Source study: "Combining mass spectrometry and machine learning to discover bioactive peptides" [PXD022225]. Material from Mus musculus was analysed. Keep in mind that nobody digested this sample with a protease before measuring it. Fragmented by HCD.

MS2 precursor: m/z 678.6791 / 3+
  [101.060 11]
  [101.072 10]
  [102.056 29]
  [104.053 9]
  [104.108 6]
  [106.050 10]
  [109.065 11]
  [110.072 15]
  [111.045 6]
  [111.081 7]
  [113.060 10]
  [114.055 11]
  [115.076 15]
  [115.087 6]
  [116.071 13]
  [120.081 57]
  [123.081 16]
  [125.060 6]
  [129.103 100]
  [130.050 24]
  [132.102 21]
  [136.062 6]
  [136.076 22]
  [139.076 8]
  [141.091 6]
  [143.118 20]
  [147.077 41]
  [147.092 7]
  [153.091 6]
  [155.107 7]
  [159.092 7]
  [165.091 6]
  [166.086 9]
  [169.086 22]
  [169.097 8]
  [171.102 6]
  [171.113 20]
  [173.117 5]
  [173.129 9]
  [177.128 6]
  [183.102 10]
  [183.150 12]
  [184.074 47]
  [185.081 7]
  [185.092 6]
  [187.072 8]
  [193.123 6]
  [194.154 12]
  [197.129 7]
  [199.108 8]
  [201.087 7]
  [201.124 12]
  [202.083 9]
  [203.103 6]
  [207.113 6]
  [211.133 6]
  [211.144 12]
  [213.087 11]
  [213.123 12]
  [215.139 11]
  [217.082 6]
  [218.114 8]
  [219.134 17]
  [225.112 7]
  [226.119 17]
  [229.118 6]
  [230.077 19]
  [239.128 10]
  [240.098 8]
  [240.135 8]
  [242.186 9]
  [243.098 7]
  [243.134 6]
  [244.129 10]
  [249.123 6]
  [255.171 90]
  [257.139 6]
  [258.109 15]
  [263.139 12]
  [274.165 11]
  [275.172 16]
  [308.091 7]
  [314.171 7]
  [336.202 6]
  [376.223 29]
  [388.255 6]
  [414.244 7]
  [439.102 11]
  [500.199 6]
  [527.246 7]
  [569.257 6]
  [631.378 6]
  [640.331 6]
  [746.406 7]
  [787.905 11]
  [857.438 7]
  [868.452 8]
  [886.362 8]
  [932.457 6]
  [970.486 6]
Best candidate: VANNQDKLEFEDGSVLKQ, good, 90%
Mods: none; Molecular formula: C87H140N24O32; Precursor mass error: +4.4 ppm; Share of listed intensity explained: 20%; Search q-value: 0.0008; Source protein: Ubiquitin carboxyl-terminal hydrolase isozyme L1 (Uchl1, Q9R0P9); Organism: Mus musculus; Residues the ladder does not order: V1-A2, N3-E11, G13-V15
Peaks accounted for: 101.07 Q immonium, 102.06 E immonium, 120.08 F immonium, 130.05 y1-NH3, 143.12 a2, 147.08 y1, 171.11 b2, 275.17 y2, 388.26 y3, 631.38 y6, 746.41 y7, 857.44 y8-H2O, 932.46 y16++